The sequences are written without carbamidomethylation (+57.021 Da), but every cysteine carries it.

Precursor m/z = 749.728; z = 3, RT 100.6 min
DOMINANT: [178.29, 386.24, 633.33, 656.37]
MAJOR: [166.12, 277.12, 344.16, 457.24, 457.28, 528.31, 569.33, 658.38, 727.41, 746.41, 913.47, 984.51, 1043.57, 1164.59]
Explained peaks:
386.24  y4+
457.28  y5+ +A
528.31  y6+ +A
656.37  y8+ +GA
727.41  y9+ +A
913.47  y11+ +GE
457.24  y11++
984.51  y12+ +A
658.38  b7+
1164.59  b11+
277.12  int(FE)
Call: VSTGSLIMVFEVAGEAGAAAPAAK (90%)
Elemental formula: C99H163N25O32S | Intensity explained: 54% | Bond coverage: 9 of 23 | Protein match: Dihydrolipoyllysine-residue acetyltransferase component of pyruvate dehydrogenase complex (aceF, P06959) | Protein positions: 168-191 | Organism: Escherichia coli | Order not shown by the fragments: V1-I7, M8-E11, G14-E15, G17-A18, P21-K24

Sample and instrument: Source species: Escherichia coli. The study develops and validates false-discovery-rate estimation for protein-protein interactions identified by crosslinking mass spectrometry in E. coli. In this dataset, complexes affinity-purified from E. coli K12 strains with endogenously SPA-tagged RpoB, NusG or YacL were crosslinked with the photoactivatable crosslinker sulfo-SDA. Crosslinked peptides were separated by size exclusion and acquired per fraction in duplicate injections to map the binding site of YacL on RNA polymerase. Proteins were digested with trypsin. MS/MS acquired on Orbitrap Fusion Lumos.